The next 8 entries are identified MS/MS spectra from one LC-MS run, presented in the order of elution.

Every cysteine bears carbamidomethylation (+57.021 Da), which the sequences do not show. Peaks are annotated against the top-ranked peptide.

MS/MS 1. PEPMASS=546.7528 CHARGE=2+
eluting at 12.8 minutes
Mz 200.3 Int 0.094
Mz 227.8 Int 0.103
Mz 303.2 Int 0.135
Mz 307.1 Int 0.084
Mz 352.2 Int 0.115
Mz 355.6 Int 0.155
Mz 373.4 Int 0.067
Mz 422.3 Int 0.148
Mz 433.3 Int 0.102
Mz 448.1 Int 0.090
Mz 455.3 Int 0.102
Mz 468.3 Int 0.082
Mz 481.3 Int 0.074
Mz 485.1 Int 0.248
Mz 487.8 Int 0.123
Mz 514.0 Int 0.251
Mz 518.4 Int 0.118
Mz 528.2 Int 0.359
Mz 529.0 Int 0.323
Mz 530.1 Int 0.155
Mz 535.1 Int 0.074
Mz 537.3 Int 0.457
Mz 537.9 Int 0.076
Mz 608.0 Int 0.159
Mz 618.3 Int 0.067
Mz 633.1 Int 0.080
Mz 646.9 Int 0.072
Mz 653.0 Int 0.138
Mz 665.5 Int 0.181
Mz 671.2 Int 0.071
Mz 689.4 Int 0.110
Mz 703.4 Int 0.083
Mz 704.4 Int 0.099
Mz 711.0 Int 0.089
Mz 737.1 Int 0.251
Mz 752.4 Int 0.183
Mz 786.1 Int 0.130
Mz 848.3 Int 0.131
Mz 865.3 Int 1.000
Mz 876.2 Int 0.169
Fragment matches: {"y2 +CK": 307.1, "y5 +SVD": 608.0, "y6 +E": 737.1, "y7 +Q": 865.3, "y7(2+)": 433.3, "b2 +NI": 227.8, "b4 +QE": 485.1, "b6 +SV": 671.2, "b7 +D": 786.1, "b6-18": 653.0, "prec-18(2+)": 537.3}
Candidate peptides:
  NIQESVDCK (99%)
Backbone bonds with an ion: 5 of 8
Organism: Trichococcus patagoniensis
Residues whose order the peaks leave open: N1-I2, S5-V6, C8-K9

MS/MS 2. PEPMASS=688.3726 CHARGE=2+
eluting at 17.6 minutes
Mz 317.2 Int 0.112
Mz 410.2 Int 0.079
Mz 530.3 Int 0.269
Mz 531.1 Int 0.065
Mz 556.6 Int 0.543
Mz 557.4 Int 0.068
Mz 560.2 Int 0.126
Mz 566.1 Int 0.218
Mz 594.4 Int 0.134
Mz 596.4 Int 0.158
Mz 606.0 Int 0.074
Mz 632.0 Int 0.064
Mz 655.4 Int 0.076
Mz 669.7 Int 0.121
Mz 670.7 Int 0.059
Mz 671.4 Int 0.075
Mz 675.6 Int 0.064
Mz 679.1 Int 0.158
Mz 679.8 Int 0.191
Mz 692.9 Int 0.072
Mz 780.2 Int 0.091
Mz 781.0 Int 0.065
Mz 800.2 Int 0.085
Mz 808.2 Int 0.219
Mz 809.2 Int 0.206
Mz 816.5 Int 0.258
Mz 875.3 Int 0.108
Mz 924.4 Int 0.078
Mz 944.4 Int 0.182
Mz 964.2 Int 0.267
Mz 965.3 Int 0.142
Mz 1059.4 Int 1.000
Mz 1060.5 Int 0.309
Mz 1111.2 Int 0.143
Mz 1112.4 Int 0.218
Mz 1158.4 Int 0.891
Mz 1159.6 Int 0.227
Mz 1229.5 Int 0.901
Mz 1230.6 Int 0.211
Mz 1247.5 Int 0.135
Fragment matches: {"y3 +VAK": 317.2, "y5 +QD": 560.2, "y10(2+)": 596.4, "y11(2+) +A": 632.0, "b7": 816.5, "b8 +Q": 944.4, "b9 +D": 1059.4, "b9(2+)": 530.3, "b10 +V": 1158.4, "b11 +A": 1229.5, "y6-18": 671.4, "y7-17": 800.2, "prec-18(2+)": 679.1, "b9 M+1": 1060.5, "b11 M+1": 1230.6}
Candidate peptides:
  LAAFRQEQDVAK (99%)
Backbone bonds with an ion: 7 of 11
Organism: Trichococcus patagoniensis
Residues whose order the peaks leave open: A3-E7

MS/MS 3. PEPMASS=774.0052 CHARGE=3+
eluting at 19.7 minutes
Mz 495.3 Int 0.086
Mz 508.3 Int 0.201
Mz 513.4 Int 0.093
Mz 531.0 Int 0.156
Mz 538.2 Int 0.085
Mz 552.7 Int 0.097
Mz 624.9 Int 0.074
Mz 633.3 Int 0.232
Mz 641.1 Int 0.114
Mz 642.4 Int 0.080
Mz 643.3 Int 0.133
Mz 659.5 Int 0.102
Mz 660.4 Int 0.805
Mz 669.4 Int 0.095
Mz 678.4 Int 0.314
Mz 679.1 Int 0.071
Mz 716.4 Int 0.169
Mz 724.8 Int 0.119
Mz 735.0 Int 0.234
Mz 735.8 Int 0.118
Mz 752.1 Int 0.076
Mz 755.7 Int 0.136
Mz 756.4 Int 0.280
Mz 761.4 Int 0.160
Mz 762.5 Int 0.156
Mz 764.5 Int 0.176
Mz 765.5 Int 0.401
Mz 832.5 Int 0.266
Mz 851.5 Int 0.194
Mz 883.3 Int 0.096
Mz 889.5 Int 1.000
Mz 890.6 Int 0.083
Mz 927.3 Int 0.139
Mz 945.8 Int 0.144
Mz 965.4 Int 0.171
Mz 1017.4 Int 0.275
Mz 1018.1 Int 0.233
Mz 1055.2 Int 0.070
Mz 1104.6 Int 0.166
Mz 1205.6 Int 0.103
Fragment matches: {"y4": 538.2, "y6 +PE": 764.5, "y7 +S": 851.5, "y8 +N": 965.4, "y11(2+) +TQA": 633.3, "b8": 1055.2, "b11(2+) +TQA": 678.4, "b11-18(2+)": 669.4}
Candidate peptides:
  MHHIYDEETQANSPEAYER (90%)
Backbone bonds with an ion: 5 of 18
Organism: Trichococcus patagoniensis
Residues whose order the peaks leave open: M1-E8, T9-A11, P14-E15, A16-R19

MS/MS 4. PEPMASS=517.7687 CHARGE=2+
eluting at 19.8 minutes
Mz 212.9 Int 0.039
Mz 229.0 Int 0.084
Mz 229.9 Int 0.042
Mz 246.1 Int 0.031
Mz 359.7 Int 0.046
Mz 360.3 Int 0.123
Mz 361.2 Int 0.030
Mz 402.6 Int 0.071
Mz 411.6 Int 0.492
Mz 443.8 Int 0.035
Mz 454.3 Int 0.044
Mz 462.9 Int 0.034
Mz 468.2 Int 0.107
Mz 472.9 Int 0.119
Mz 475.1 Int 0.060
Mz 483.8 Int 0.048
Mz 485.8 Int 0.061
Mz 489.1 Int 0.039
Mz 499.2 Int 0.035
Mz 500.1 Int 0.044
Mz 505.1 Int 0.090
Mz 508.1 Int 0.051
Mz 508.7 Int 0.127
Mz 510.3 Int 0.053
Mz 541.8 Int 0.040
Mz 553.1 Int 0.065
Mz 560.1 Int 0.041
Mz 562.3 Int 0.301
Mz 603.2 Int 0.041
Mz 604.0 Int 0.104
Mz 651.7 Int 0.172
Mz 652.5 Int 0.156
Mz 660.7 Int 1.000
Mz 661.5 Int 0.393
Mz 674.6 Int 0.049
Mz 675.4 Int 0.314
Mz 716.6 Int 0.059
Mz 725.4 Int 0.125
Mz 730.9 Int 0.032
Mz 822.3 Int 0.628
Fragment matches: {"y2 +AR": 246.1, "y4 +DN": 475.1, "y5 +S": 562.3, "y6 +L": 675.4, "y7 +M(ox)": 822.3, "y7(2+)": 411.6, "y8(2+) +L": 468.2, "y2-17 or y4-18(2+)": 229.0, "y3 or b3": 360.3, "prec-18(2+)": 508.7}
Candidate peptides:
  VLM(ox)LSDNAR (99%)
Backbone bonds with an ion: 6 of 8
Organism: Trichococcus patagoniensis
Residues whose order the peaks leave open: D6-N7, A8-R9

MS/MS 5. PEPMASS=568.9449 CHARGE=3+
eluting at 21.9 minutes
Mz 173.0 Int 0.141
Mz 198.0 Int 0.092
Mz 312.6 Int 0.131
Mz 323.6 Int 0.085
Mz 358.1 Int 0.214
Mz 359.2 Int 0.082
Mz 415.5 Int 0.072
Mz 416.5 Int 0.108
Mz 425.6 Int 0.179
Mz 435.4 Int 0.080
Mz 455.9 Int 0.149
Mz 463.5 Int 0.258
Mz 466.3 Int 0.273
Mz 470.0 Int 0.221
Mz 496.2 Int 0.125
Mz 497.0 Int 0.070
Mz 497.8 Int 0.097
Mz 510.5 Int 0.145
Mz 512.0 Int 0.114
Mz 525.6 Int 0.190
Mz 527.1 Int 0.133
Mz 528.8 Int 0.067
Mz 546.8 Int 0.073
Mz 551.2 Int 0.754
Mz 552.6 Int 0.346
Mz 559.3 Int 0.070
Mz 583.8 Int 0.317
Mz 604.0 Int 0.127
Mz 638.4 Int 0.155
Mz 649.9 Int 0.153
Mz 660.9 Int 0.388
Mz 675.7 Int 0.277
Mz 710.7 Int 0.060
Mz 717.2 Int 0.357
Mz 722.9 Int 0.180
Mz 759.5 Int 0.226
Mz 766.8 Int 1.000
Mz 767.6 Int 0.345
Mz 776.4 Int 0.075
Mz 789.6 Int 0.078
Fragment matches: {"y3 +SYR": 425.6, "y5 +IH": 675.7, "y10(2+)": 604.0, "y11(2+) +N": 660.9, "y13(3+) +VL": 512.0, "b6-18": 552.6}
Candidate peptides:
  TAVLNADDETIHSYR (99%)
Backbone bonds with an ion: 5 of 14
Organism: Trichococcus patagoniensis
Residues whose order the peaks leave open: T1-A2, V3-L4, A6-T10, I11-H12, S13-R15

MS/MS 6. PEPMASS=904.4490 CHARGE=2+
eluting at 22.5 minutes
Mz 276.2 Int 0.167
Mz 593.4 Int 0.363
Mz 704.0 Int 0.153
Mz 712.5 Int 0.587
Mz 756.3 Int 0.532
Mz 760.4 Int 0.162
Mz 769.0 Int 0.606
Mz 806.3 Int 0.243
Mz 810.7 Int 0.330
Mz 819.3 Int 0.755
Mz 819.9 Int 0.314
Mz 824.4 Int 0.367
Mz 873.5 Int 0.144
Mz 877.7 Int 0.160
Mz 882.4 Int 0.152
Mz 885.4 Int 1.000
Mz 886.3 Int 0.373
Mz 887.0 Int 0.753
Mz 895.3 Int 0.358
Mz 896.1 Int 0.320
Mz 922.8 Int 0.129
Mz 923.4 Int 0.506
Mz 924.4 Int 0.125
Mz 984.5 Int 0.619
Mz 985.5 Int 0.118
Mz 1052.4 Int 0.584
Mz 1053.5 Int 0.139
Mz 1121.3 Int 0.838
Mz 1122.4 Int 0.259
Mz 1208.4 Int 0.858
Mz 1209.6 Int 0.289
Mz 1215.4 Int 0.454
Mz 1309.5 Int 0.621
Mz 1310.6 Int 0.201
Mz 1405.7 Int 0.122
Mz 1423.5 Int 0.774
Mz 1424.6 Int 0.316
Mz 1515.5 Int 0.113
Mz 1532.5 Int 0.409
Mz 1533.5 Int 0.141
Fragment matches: {"y2 +TR": 276.2, "y5 +STE": 593.4, "y6 +Y": 756.3, "y7 +E": 885.4, "y8 +V": 984.5, "y9 +H": 1121.3, "y10 +S": 1208.4, "y11 +T": 1309.5, "y12 +N": 1423.5, "y12(2+)": 712.5, "y13(2+) +I": 769.0, "y14(2+) +T": 819.3, "b8": 824.4, "b9 +V": 923.4, "b10 +E": 1052.4, "b11 +Y": 1215.4, "b14 +STE": 1532.5, "b8-18": 806.3, "b14-17": 1515.5, "prec-18(2+)": 895.3, "y7 M+1": 886.3, "b9 M+1": 924.4, "y8 M+1": 985.5, "b10 M+1": 1053.5, "y9 M+1": 1122.4, "y10 M+1": 1209.6, "y11 M+1": 1310.6, "y12 M+1": 1424.6, "b14 M+1": 1533.5}
Candidate peptides:
  GITINTSHVEYSTETR (99%)
Backbone bonds with an ion: 11 of 15
Organism: Trichococcus patagoniensis
Residues whose order the peaks leave open: G1-I2, S12-E14, T15-R16

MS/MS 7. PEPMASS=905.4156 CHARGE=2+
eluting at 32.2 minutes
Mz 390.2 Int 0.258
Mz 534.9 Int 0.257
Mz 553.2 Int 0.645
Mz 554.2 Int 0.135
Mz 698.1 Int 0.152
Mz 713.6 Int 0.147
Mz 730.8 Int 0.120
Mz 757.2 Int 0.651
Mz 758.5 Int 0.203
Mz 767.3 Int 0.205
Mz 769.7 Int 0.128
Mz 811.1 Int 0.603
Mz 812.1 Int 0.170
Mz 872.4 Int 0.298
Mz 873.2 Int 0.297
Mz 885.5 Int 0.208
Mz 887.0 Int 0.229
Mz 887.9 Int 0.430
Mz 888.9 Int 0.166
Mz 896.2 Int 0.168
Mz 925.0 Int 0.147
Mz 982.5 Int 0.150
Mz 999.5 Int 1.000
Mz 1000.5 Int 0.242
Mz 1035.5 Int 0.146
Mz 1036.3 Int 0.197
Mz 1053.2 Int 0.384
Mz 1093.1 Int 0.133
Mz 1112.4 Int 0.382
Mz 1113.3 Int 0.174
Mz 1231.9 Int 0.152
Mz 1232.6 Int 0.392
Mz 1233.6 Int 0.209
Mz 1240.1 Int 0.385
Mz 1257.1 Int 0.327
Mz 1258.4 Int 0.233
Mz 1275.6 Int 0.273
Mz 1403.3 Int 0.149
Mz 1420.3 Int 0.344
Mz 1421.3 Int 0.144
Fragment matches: {"y3 +TNR": 390.2, "y4 +Y": 553.2, "y6 +GF": 757.2, "y7 +Q": 885.5, "y8 +N": 999.5, "y9 +I": 1112.4, "y10 +Y": 1275.6, "y12(2+) +EE": 767.3, "b4": 534.9, "b5 +Y": 698.1, "b6 +I": 811.1, "b7 +N": 925.0, "b8 +Q": 1053.2, "b11 +GFY": 1420.3, "y10-17": 1258.4, "b8-17": 1036.3, "b11-17": 1403.3, "prec-18(2+)": 896.2, "y4 M+1": 554.2, "b6 M+1": 812.1, "y8 M+1": 1000.5, "y9 M+1": 1113.3, "b11 M+1": 1421.3}
Candidate peptides:
  FEEEYINQGFYTNR (99%)
Backbone bonds with an ion: 8 of 13
Organism: Trichococcus patagoniensis
Residues whose order the peaks leave open: F1-E2, G9-F10, T12-R14

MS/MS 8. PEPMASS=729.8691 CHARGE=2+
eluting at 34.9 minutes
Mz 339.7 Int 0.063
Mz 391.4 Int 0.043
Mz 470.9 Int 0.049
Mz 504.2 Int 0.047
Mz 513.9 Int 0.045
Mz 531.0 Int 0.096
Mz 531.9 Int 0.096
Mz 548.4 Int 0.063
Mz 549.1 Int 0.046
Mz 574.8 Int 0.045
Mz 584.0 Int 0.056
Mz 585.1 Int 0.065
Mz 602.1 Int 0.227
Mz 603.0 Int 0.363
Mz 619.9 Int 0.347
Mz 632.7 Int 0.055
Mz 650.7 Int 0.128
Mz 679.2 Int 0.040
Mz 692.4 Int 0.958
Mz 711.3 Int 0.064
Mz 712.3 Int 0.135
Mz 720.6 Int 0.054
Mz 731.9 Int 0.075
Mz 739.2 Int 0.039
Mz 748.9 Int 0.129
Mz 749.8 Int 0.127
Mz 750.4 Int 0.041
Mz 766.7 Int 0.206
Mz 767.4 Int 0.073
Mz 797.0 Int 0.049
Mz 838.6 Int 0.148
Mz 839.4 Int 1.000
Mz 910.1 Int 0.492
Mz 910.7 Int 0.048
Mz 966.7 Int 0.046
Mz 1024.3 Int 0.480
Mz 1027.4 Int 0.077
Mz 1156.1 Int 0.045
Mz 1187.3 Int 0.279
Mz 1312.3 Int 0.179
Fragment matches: {"y6": 692.4, "y7 +F": 839.4, "y8 +A": 910.1, "y9 +N": 1024.3, "y10 +Y": 1187.3, "y11(2+) +I": 650.7, "b5": 549.1, "b6 +A": 619.9, "b7 +F": 767.4, "b9 +PY": 1027.4, "b12 +EGV": 1312.3, "y10-18(2+)": 585.1, "b5-18": 531.0, "b6-18": 602.1, "b6-17": 603.0, "a7": 739.2, "prec-18(2+)": 720.6}
Candidate peptides:
  ASIYNAFPYEGVK (99%)
Backbone bonds with an ion: 8 of 12
Organism: Trichococcus patagoniensis
Residues whose order the peaks leave open: A1-S2, P8-Y9, E10-V12

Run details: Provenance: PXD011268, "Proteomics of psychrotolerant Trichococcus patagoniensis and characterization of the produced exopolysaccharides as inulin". The sample analysed here came from Trichococcus patagoniensis. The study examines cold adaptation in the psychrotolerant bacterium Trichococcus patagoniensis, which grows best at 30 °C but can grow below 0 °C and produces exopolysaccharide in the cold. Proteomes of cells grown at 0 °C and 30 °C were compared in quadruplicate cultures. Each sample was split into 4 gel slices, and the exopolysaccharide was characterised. Recorded for this sample: strain: DSM 18806T; material: cells; treatment: growth at 30 °C; extract: French press lysate, in-gel tryptic digest; fraction: gel slice b. Proteolysis: trypsin. MS2 spectra: CID, acquired on LTQ Orbitrap. Fragment m/z values are accurate only to about 0.5.